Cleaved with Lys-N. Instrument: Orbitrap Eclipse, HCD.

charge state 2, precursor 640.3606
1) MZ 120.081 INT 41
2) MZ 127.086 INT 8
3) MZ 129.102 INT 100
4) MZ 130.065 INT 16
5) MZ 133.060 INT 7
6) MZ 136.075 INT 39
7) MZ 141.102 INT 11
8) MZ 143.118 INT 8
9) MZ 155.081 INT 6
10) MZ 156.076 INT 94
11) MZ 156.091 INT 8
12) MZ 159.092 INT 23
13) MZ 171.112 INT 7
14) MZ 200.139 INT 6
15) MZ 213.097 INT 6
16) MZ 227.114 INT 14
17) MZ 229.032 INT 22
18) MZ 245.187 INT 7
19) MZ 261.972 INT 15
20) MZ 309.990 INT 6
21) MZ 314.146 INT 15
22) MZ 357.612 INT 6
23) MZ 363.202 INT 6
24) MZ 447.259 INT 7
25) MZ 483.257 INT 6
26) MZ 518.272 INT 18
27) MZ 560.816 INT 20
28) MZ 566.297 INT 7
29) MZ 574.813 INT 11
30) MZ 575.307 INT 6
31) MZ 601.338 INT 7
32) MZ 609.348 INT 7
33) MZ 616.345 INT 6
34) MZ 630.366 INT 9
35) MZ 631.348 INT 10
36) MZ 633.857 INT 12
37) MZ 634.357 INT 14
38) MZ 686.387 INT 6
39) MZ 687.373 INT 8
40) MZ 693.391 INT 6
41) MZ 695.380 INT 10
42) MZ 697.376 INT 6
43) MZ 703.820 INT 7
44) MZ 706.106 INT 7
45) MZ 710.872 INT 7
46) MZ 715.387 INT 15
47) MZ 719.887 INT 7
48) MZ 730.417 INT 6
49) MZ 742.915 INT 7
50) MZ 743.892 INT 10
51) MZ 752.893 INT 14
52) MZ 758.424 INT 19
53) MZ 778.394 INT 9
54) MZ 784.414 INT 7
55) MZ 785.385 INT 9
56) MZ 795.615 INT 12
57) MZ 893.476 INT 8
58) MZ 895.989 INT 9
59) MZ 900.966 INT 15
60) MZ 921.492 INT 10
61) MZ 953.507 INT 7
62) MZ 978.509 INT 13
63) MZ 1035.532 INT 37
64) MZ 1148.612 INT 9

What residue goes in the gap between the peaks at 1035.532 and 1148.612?
Observed difference: 113.080. Matching residue: leucine or isoleucine (L/I). Residue mass: 113.084.

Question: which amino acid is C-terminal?
L/I, that is, leucine or isoleucine.

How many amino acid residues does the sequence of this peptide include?
Residue count: 12.

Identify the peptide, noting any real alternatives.
KRTPFGAYGGLL
Confidence: 99%

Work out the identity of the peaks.
y_2: 245.187
b_5: 630.366
b_7: 758.424
b_8: 921.492
b_9: 978.509
b_10: 1035.532
b_10^2+: 518.272
b_11: 1148.612
b_11^2+: 574.813
b_11-NH3^2+: 566.297
precursor-H2O^2+: 631.348
imm F: 120.081
imm Y: 136.075

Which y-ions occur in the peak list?
y2.

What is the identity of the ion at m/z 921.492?
Peak m/z 921.492 -> b_8: the first 8 residues (KRTPFGAY), charge 1+.

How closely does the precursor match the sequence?
theoretical_mz=640.3615; error=-1.4 ppm.